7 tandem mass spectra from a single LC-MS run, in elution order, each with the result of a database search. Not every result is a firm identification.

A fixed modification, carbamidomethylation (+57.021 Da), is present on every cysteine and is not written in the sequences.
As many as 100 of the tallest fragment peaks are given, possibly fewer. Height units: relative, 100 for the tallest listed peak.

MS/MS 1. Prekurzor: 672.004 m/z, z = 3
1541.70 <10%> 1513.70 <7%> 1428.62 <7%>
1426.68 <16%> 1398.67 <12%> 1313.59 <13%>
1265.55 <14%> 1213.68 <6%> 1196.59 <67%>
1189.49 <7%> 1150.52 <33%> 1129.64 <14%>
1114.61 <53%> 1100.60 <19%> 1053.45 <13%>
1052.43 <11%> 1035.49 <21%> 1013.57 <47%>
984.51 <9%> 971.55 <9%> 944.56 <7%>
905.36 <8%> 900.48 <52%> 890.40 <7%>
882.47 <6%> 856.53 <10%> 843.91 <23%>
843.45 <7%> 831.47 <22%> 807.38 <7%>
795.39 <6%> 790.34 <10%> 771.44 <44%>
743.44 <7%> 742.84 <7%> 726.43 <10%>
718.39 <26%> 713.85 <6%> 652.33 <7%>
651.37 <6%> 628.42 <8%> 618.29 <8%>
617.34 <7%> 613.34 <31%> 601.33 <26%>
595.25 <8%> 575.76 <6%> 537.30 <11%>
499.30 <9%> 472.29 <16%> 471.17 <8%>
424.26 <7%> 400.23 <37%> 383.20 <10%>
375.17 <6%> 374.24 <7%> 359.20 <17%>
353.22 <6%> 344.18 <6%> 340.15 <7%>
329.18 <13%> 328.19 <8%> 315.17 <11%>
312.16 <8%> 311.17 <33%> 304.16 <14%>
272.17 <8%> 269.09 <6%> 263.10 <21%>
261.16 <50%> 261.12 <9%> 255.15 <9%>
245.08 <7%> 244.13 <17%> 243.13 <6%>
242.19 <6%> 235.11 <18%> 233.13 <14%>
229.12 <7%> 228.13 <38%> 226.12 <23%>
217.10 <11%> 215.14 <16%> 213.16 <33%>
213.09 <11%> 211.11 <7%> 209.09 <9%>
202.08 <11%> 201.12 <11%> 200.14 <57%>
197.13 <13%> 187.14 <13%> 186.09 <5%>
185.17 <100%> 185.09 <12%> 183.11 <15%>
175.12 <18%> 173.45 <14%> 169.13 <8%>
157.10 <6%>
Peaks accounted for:
mz,ion
261.16,y2
374.24,y3
537.30,y4
652.33,y5
713.85,y11^2+
795.39,y12^2+
843.91,y13^2+
213.16,b2
328.19,b3
244.13,y2-NH3
185.17,a2
First choice: IVDPYN(+0.98)FERLNDYINK - uncertain; IVDPYNFERLN(+0.98)DYINK - uncertain
The peaks do not settle the modification site.
Source protein: Phosphate acetyltransferase (pta, D5RD20); Residues: 68-83; Organism: Fusobacterium nucleatum

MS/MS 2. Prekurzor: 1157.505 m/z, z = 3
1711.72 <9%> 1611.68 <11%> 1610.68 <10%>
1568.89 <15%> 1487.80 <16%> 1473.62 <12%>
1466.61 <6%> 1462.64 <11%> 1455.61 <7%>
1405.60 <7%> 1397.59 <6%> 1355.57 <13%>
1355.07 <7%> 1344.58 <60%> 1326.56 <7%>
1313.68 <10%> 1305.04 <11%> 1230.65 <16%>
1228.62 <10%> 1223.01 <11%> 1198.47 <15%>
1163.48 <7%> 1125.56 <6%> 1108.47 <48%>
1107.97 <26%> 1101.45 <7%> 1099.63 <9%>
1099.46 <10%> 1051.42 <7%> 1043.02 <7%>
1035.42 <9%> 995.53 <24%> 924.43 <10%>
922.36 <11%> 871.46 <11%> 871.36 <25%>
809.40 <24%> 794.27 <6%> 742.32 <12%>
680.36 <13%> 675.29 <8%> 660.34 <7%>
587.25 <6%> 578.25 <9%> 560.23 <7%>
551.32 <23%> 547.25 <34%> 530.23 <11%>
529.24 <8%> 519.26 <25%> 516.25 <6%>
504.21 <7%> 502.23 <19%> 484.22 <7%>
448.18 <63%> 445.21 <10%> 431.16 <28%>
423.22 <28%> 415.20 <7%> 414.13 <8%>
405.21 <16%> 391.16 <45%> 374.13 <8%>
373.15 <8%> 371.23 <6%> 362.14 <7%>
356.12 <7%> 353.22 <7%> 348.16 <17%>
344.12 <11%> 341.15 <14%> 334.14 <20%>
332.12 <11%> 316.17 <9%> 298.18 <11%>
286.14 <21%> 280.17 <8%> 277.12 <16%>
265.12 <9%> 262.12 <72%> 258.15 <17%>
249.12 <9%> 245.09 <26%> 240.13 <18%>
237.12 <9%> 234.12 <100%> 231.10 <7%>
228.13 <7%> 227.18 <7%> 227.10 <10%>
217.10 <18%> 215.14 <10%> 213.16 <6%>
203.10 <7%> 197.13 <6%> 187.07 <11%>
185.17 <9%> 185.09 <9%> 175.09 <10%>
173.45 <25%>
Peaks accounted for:
mz,ion
423.22,y3
551.32,y4
680.36,y5
809.40,y6
924.43,y7
1344.58,y10
1473.62,y11
1610.68,y12
1711.72,y13
1107.97,y17^2+
1223.01,y19^2+
1355.07,y21^2+
1405.60,y22^2+
262.12,b2
391.16,b3
448.18,b4
547.25,b5
660.34,b6
258.15,y2-H2O
405.21,y3-H2O
1326.56,y10-H2O
1455.61,y11-H2O
1099.46,y17-NH3^2+
1163.48,y18-H2O^2+
245.09,b2-NH3
373.15,b3-H2O
374.13,b3-NH3
431.16,b4-NH3
529.24,b5-H2O
530.23,b5-NH3
234.12,a2
519.26,a5
185.09,int TT-H2O
185.17,int VI-CO
187.07,int EG
197.13,int IT-H2O
203.10,int TT
213.16,int VI
215.14,int IT
227.10,int EP
231.10,int TE
237.12,int TY-CO
249.12,int FE-CO
265.12,int TY
277.12,int FE
286.14,int EGV
334.14,int FEG
341.15,int PEN
371.23,int GVIT
504.21,int PENY
742.32,int PENYTH
794.27,int PCYDEE
1108.47,y17^2+ isotope
1355.57,y21^2+ isotope
1611.68,y12 isotope
First choice: NFEGVITTYTEPENYTHEPCYDEEKFEK selected as M+1 - favoured; NFEGVITTYTEPEN(+0.98)YTHEPCYDEEKFEK - outside chance
The extra dalton could be deamidation or an isotope peak.
Source protein: L-lysine 2,3-aminomutase (kamA, Q8RHX4); Residues: 359-386; Organism: Fusobacterium nucleatum

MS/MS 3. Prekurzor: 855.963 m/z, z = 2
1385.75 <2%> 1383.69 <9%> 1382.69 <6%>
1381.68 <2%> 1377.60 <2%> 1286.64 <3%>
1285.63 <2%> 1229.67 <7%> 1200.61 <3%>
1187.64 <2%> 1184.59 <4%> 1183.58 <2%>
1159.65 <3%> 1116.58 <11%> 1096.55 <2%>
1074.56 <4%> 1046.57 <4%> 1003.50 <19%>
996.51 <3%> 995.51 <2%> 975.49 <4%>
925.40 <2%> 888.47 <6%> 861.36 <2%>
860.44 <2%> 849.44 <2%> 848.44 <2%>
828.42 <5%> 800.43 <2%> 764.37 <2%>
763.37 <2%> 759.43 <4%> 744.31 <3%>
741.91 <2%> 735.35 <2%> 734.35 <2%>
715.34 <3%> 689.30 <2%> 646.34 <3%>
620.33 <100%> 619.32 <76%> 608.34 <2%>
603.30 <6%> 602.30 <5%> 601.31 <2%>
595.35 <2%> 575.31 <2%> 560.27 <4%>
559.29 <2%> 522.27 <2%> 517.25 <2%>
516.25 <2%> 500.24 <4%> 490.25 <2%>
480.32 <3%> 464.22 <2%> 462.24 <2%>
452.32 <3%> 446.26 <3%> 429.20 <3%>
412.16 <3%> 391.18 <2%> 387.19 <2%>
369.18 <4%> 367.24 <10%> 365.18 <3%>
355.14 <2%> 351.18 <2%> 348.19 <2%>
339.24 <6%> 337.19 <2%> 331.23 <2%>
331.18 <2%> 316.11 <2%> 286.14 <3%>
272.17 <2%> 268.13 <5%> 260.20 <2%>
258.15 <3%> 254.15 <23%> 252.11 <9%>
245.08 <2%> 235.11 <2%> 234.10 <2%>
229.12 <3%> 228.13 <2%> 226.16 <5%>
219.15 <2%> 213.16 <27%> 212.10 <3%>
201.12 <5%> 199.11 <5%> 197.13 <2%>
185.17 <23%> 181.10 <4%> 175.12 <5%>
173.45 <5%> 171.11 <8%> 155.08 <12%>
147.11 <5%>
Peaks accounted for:
mz,ion
147.11,y1
260.20,y2
331.23,y3
446.26,y4
575.31,y5
646.34,y6
759.43,y7
888.47,y8
1003.50,y9
1116.58,y10
1229.67,y11
1385.75,y13
741.91,y14^2+
229.12,b2
595.35,b6
365.18,b4-H2O
201.12,a2
First choice: VEPGVLLN(+0.98)ELAEDALK - probable
Elemental formula: C76H127N17O27; Cleavages seen: 13 of 15; Source protein: Putative glycolate oxidase, subunit GlcD (glcD, D5REL4); Residues: 116-131; Organism: Fusobacterium nucleatum

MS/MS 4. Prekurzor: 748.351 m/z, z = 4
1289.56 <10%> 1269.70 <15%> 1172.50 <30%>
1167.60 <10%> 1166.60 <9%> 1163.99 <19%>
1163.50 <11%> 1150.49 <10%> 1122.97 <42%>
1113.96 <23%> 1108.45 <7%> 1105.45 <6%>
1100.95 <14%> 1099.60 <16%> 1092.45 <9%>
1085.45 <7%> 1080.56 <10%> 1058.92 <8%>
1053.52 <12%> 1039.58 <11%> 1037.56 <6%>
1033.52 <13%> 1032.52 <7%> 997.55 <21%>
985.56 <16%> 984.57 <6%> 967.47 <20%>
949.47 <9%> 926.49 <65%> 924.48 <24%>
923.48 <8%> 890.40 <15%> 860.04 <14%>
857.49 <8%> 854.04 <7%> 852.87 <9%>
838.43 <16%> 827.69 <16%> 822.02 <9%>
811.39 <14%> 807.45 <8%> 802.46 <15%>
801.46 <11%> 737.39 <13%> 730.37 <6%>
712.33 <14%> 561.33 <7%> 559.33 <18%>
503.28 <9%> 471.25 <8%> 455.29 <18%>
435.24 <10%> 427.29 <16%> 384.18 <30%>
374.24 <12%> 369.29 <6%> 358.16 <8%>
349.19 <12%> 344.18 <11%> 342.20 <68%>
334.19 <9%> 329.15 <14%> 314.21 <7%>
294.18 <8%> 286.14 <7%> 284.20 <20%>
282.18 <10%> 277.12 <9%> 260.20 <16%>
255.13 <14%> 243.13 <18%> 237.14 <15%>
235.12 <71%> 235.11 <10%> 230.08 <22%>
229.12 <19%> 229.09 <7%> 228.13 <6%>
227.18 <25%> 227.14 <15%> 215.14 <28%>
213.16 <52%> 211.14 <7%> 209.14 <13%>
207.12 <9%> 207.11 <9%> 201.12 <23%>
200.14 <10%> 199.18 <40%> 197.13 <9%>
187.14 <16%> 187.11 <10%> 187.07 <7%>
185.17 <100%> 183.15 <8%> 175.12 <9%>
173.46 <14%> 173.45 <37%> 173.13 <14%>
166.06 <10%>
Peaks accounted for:
mz,ion
260.20,y2
374.24,y3
503.28,y4
737.39,y6
838.43,y7
967.47,y8
1080.56,y9
1122.97,y20^2+
1172.50,y21^2+
827.69,y22^3+
1289.56,y23^2+
860.04,y23^3+
213.16,b2
890.40,b17^2+
949.47,y8-H2O
1085.45,y19-H2O^2+
1113.96,y20-H2O^2+
1163.50,y21-H2O^2+
1163.99,y21-NH3^2+
185.17,a2
314.21,int LVT
334.19,int PHV
344.18,int IET
435.24,int VTPH
First choice: VLVTPHVGSYTDEAASNMIETSFENLK with a calcium ion in place of two protons (+37.947 Da) (unlocalised) - probable
Source protein: 4-phosphoerythronate dehydrogenase (pdxB, D5RE86); Residues: 298-324; Organism: Fusobacterium nucleatum

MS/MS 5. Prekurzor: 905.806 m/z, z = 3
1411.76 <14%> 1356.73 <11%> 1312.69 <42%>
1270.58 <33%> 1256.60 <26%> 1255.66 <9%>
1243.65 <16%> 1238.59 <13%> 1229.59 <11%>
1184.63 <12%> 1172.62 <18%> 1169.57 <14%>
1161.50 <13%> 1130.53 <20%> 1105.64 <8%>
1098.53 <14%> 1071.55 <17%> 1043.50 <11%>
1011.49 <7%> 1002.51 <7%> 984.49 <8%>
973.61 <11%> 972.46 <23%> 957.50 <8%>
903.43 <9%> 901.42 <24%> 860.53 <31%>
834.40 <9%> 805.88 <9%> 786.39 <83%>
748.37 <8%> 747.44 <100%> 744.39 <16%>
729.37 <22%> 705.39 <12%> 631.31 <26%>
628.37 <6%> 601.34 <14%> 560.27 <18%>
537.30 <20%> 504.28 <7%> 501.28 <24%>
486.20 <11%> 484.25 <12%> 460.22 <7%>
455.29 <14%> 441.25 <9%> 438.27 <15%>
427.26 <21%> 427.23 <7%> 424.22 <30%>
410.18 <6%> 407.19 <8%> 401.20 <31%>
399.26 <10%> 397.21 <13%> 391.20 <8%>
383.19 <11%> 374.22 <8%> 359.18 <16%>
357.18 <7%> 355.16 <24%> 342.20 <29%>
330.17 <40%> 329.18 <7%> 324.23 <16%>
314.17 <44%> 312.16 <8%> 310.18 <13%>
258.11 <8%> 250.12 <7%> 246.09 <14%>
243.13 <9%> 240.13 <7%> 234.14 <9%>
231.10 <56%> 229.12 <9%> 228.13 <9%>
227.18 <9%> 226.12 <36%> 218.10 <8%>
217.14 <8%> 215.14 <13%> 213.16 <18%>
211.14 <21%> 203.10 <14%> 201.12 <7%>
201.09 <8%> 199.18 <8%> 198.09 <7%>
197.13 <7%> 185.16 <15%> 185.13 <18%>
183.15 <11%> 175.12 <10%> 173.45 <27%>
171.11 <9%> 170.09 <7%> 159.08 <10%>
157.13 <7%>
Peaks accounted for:
mz,ion
310.18,y2
424.22,y3
537.30,y4
747.44,y6
374.22,y6^2+
860.53,y7
973.61,y8
159.08,b2
748.37,b8
984.49,b10
1098.53,b12
1169.57,b13
1256.60,b14
805.88,b17^2+
407.19,y3-NH3
198.09,b3-H2O
1238.59,b14-H2O
324.23,int IIP
355.16,int PQE
391.20,int INY
438.27,int PLIN
486.20,int PQEM
504.28,int LINY
601.34,int PLINY
First choice: ASGSGLQFVHGGASPQEMIIPLINYK selected as M+1 - secure
Elemental formula: C122H192N32O36S; Cleavages seen: 13 of 25; Source protein: TIGR02687 family protein (HMPREF0397_1327, D5RDP2); Residues: 693-718; Organism: Fusobacterium nucleatum

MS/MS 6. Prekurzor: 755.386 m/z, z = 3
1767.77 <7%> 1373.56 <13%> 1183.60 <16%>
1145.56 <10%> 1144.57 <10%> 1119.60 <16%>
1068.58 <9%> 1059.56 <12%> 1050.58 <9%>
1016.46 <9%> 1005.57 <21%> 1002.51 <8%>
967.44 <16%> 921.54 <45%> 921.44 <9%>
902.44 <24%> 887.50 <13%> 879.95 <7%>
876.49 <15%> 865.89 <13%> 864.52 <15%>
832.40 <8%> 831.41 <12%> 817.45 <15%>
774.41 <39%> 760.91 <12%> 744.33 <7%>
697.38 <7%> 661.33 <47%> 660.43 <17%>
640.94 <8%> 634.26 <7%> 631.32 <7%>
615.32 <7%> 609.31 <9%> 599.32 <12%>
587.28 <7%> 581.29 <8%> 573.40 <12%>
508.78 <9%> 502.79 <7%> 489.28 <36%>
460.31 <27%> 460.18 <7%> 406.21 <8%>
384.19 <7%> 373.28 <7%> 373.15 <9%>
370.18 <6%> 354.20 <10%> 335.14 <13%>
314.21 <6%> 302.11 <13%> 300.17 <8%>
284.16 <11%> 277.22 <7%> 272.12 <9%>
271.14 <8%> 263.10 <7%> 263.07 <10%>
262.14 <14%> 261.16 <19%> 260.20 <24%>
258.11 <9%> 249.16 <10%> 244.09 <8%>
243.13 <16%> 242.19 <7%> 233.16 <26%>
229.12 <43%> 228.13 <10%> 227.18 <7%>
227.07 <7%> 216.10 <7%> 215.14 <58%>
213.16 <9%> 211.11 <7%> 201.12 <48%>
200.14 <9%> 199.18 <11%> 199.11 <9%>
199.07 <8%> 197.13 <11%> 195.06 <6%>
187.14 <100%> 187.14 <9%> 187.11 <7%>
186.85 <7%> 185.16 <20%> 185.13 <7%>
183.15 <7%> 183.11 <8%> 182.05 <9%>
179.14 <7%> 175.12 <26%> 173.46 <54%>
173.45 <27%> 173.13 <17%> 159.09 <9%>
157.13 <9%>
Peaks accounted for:
mz,ion
260.20,y2
373.28,y3
187.14,y3^2+
460.31,y4
573.40,y5
660.43,y6
864.52,y8
921.54,y9
1068.58,y10
1183.60,y11
215.14,b2
314.21,b3
242.19,y2-H2O
1119.60,y11-CH4SO
197.13,b2-H2O
271.14,int VGN
335.14,int GNY
First choice: TLVGNYMTSLDM(+15.99)GGFSISLLK selected as M+1 - secure
Elemental formula: C100H163N23O32S2; Cleavages seen: 11 of 20; Source protein: phosphoenolpyruvate--glycerone phosphotransferase (dhaK, D5RCT7); Residues: 290-310; Organism: Fusobacterium nucleatum

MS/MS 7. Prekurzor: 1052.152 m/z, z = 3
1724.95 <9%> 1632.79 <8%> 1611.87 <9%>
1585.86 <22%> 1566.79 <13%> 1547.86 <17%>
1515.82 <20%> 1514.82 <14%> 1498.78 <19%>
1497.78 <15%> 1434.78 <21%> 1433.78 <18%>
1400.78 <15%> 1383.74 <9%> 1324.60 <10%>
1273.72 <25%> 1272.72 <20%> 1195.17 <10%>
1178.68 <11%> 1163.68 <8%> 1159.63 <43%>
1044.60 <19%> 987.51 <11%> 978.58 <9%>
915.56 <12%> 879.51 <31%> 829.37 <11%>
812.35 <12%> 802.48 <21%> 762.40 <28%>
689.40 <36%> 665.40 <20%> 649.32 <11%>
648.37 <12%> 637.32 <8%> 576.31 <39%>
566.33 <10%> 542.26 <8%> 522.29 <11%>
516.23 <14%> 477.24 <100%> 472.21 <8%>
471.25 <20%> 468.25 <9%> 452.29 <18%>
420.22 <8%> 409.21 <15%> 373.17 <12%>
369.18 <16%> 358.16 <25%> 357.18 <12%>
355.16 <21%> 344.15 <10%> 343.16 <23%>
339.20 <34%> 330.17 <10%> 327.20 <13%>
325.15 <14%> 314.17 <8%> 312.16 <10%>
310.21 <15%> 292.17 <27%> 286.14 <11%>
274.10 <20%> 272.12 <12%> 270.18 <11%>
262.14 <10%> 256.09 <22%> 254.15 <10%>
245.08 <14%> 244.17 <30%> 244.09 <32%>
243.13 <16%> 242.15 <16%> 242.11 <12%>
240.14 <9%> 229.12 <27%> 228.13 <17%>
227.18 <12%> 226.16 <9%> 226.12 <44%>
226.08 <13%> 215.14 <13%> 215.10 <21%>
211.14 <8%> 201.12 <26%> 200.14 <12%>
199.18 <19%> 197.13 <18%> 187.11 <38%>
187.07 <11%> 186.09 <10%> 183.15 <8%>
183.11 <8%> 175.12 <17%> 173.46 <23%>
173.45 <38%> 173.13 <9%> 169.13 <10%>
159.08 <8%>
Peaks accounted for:
mz,ion
262.14,y2
409.21,y3
522.29,y4
637.32,y5
1324.60,y11
215.10,b2
272.12,b3
373.17,b4
355.16,b4-H2O
468.25,b5-H2O
187.11,a2
First choice: DVGTIQSFWDAHMDLLSEDNELDLFDK selected as M+1 - probable
Elemental formula: C139H205N33O49S; Cleavages seen: 8 of 26; Source protein: Glucose-1-phosphate adenylyltransferase (glgC, Q8RF63); Residues: 248-274; Organism: Fusobacterium nucleatum

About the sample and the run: The analysed material came from Fusobacterium nucleatum subsp. nucleatum ATCC 23726. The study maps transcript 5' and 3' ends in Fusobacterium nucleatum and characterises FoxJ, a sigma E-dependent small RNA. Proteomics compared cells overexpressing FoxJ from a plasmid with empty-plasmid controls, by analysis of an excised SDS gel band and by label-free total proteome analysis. Experimental condition: strain: ATCC 23726; material: cells; genome: NZ_CP028109.1. The peptides come from proteins digested with trypsin. The peptide ions were fragmented by HCD; the mass spectrometer was Orbitrap Fusion.